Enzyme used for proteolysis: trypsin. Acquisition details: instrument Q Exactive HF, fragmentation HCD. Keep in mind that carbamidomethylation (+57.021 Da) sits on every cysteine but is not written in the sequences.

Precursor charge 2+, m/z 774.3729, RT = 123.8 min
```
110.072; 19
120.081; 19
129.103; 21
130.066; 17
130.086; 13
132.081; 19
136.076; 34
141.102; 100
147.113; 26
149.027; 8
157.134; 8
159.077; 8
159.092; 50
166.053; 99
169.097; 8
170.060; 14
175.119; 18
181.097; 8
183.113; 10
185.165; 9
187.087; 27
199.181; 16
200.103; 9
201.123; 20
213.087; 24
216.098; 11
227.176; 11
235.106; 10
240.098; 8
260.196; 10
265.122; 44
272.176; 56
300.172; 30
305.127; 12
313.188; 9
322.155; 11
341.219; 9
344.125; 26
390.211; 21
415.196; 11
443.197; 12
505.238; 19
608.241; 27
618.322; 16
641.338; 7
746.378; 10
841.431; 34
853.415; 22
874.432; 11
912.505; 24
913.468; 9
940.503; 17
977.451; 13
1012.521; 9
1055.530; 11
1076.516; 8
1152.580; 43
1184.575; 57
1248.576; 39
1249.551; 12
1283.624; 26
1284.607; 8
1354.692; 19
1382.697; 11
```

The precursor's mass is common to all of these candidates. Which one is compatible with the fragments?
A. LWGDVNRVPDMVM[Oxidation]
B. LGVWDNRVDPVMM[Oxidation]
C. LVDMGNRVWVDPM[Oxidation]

Answer: A
Matching b and y ions: 12 for A, 8 for B and 2 for C.

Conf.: near certain, 99%
Assigned peaks: [(159.092, "Imm-W"), (166.053, "y1"), (201.123, "y2-CH4SO"), (265.122, "y2"), (272.176, "a2"), (300.172, "b2"), (344.125, "internal PDM"), (443.197, "internal VPDM"), (608.241, "y5"), (841.431, "b7"), (912.505, "a8"), (940.503, "b8"), (977.451, "y8"), (1012.521, "y9-CH4SO"), (1076.516, "y9"), (1152.580, "b10"), (1184.575, "y11-CH4SO"), (1248.576, "y11"), (1283.624, "b11"), (1354.692, "a12"), (1382.697, "b12")]